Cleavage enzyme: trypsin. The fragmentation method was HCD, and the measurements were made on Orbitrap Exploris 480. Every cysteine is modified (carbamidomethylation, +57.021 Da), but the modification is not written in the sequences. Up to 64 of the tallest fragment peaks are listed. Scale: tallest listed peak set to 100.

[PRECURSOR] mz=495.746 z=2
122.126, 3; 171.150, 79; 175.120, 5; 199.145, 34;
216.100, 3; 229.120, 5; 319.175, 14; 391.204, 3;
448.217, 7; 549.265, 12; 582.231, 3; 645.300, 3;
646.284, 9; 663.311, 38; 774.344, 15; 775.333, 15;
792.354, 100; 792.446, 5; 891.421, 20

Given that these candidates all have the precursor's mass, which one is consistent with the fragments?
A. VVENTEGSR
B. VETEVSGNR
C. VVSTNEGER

A fits best.

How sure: 99%
Annotation: 792.354 is y7, 171.150 is a2, 663.311 is y6, 199.145 is b2, 891.421 is y8, 775.333 is y7-NH3, 774.344 is y7-H2O, 319.175 is y3, 549.265 is y5, 646.284 is y6-NH3, 448.217 is y4, 229.120 is int(VE), 175.120 is y1, 645.300 is y6-H2O, 216.100 is y4-NH3^2+